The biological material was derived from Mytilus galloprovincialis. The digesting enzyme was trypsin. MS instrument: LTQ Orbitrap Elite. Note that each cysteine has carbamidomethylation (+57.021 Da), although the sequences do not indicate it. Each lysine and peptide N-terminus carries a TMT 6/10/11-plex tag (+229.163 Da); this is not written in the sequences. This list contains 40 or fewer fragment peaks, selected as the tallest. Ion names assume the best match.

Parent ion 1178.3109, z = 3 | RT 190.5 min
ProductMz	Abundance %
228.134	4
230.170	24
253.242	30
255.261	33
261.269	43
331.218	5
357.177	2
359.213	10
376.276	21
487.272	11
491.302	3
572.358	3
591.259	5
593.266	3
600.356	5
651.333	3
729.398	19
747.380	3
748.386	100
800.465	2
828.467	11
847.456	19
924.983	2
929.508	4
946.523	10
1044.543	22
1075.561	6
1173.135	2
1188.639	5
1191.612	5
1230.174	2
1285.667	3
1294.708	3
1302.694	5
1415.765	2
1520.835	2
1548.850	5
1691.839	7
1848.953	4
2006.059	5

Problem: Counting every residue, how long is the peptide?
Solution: The peptide is 25 residues long.

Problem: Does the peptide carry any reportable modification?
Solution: No modifications to list.

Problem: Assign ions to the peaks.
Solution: y1 +K (376.28), y2 +D (491.30), y3 +C (651.33), y4 +P (748.39), y5 +V (847.46), y6 +V (946.52), y7 +E (1075.56), y8 +L (1188.64), y9 +N (1302.69), y10 +L (1415.77), b1 +E (359.21), b2 +Q (487.27), b3 +L (600.36), b4 +E (729.40), b5 +V (828.47), b6 +T (929.51), b7 +D (1044.54), b8 +F (1191.61), b9 +K (1548.85), b12 +GNE (1848.95), b12^2 (924.98), b17^2 (1173.14), y9-17 (1285.67), a1 (331.22), a3 (572.36), internal-LN (228.13), internal-NLE (357.18), intact tag (230.17)

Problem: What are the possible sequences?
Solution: EQLEVTDFKGNEVGLLNLEVVPCDK
How sure: 99%